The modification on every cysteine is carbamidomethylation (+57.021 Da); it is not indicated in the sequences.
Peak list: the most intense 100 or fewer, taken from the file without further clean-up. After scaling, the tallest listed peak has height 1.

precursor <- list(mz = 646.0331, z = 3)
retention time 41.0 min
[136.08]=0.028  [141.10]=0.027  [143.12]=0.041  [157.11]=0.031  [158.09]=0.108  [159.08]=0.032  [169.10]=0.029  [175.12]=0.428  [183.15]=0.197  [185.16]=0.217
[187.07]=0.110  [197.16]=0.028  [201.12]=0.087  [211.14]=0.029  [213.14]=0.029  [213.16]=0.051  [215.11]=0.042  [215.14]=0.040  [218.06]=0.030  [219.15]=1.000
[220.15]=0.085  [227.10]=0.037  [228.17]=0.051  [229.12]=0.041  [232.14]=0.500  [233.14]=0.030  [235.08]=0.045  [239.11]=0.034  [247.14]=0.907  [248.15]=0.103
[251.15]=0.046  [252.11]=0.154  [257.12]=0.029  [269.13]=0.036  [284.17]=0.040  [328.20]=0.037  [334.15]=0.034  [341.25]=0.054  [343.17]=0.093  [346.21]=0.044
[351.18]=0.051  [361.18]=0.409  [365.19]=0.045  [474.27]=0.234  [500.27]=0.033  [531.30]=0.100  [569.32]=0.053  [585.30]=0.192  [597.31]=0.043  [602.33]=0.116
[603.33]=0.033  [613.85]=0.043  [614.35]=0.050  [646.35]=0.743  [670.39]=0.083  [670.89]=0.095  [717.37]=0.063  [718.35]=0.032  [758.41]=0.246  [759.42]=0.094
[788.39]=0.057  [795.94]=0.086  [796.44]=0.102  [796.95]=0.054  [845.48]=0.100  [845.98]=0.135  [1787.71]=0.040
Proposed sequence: VFVNHLAQLRPLSSAQR, 90%
Mods: none
Elemental formula: C86H142N28O23
Error: -1.4 ppm
Share of listed intensity explained: 54%
Cleavages seen: 6 of 16
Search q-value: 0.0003
Protein match: Heat-inducible transcription repressor HrcA (hrcA, A0AAJ5VDX5)
Observed mass: 1935.077 Da
Ion assignments: 219.15 a2; 247.14 b2; 175.12 y1; 758.41 y7; 183.15 int. PL-CO; 252.11 int. NH; 845.98 y15²⁺ 13C; 158.09 y1-NH3; 248.15 b2 13C; 796.44 y14²⁺ 13C; 845.48 y15²⁺; 670.89 y12²⁺ 13C; 201.12 int. LS; 795.94 y14²⁺; 220.15 a2 13C; 670.39 y12²⁺; 796.95 y14²⁺ 13C2; 569.32 y10-H2O²⁺; 351.18 int. VNH; 614.35 y11²⁺ 13C; 251.15 int. HL; 365.19 int. NHL; 346.21 b3; 613.85 y11²⁺; 597.31 b5; 328.20 b3-H2O; 159.08 int. SA; 157.11 y1-H2O; 211.14 int. PL

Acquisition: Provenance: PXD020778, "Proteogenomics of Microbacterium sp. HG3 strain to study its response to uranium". The biological source of the sample is Microbacterium sp. Experimental condition: strain: HG3. Digestion was done with trypsin. Instrument of acquisition: Q Exactive HF.